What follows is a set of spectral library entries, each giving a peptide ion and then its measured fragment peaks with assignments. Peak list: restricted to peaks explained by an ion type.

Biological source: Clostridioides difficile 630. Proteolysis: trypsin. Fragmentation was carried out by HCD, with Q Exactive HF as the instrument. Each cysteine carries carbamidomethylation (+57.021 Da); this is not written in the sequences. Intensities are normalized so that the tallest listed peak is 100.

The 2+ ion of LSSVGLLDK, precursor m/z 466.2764
<pre>
  129.103,"33" y1-18
  130.087,"16" y1-17
  143.118,"15" int. GL-28
  147.113,"28" y1
  171.113,"13" int. GL
  173.129,"71" a2
  183.114,"17" b2-18
  201.123,"35" b2
  244.130,"22" y2-18
  262.141,"46" y2
  270.145,"20" b3-18
  284.198,"10" int. GLL
  331.161,"9" int. SSVG
  357.213,"25" y3-18
  375.224,"47" y3
  399.226,"13" int. GLLD
  444.246,"11" b5
  488.309,"13" y4
  545.330,"94" y5
  644.397,"29" y6
  731.429,"94" y7
  800.452,"11" y8-18
  818.461,"100" y8
</pre>
Estimated confidence: almost certain

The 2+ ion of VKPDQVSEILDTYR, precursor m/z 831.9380
<pre>
  101.072,"7" immonium Q
  136.076,"31" immonium Y
  175.119,"16" y1
  185.092,"8" int. PD-28
  213.087,"25" int. PD
  228.171,"8" b2
  341.146,"76" int. PDQ
  439.229,"39" y3
  554.258,"16" y4
  667.342,"22" y5
  718.357,"32" y12(2+)
  718.861,"35" y12(2+) iso1
  782.406,"14" y13(2+)
  782.908,"19" y13(2+) iso1
  909.467,"17" y7
  996.499,"100" y8
  1095.566,"38" y9
  1223.632,"28" y10
  1435.705,"67" y12
  1436.709,"86" y12 iso1
</pre>
Estimated confidence: almost certain

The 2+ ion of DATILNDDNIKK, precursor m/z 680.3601
<pre>
  129.103,"18" y1-18
  130.086,"5" y1-17
  147.113,"14" y1
  159.076,"32" a2
  187.072,"36" b2
  187.144,"27" int. TI-28
  215.140,"15" int. TI
  260.125,"4" a3
  270.108,"79" b3-18
  275.208,"19" y2
  288.119,"78" b3
  383.193,"36" b4-18
  401.204,"13" b4
  459.150,"8" int. NDDN
  480.261,"9" y8(2+)
  502.335,"11" y4
  617.366,"11" y5
  732.386,"15" y6
  829.411,"8" y7-17
  846.433,"65" y7
  941.507,"5" y8-18
  942.496,"12" y8-17
  959.516,"100" y8
  1072.601,"23" y9
</pre>
Estimated confidence: almost certain

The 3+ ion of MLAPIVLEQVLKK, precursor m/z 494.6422
<pre>
  102.055,"4" immonium E
  104.053,"32" immonium M
  129.102,"29" y1-18
  130.087,"9" y1-17
  141.102,"13" int. AP-28
  147.113,"14" y1
  169.097,"14" int. AP
  183.150,"46" int. PI-28
  185.165,"4" int. IV-28
  211.145,"33" int. PI
  213.160,"3" int. IV
  217.137,"100" a2
  242.187,"3" int. LK
  245.131,"27" b2
  275.208,"14" y2
  282.182,"13" int. LAP
  310.213,"12" int. PIV
  316.170,"11" b3
  371.191,"4" int. LEQ
  381.249,"9" int. APIV
  388.292,"9" y3
  423.295,"3" int. PIVL
  470.260,"9" int. VLEQ
  583.879,"35" y10(2+)
  615.421,"11" y5
  619.398,"19" y11(2+)
  744.462,"23" y6
  857.546,"39" y7
  956.616,"52" y8
  1069.704,"15" y9
</pre>
Estimated confidence: almost certain

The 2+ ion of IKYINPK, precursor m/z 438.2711
<pre>
  129.103,"100" y1-18
  130.087,"3" y1-17
  136.076,"7" immonium Y
  147.113,"6" y1
  225.160,"2" b2-17
  226.155,"5" y2-18
  242.186,"4" b2
  244.166,"28" y2
  249.160,"5" int. YI-28
  277.156,"4" int. YI
  341.182,"8" y3-17
  358.209,"15" y3
  373.216,"7" y6-17(2+)
  381.729,"10" y6(2+)
  391.198,"6" int. YIN
  405.252,"3" b3
  471.292,"9" y4
  519.297,"1" int. KYIN
  634.356,"48" y5
  762.451,"14" y6
</pre>
Estimated confidence: almost certain

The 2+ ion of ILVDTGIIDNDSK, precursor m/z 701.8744
<pre>
  129.102,"23" y1-18
  130.087,"5" y1-17
  147.113,"11" y1
  199.181,"100" a2
  215.104,"5" int. VD
  217.084,"4" int. DT
  227.176,"78" b2
  234.146,"16" y2
  328.189,"6" int. LVD
  387.190,"5" int. DTGI
  458.191,"5" int. IDND
  463.215,"24" y4
  578.242,"33" y5
  691.326,"42" y6
  804.413,"5" y7
  861.435,"24" y8
  944.471,"4" y9-18
  962.472,"32" y9
  1059.493,"6" y10-18
  1077.506,"43" y10
  1158.564,"4" y11-18
  1176.580,"48" y11
</pre>
Estimated confidence: almost certain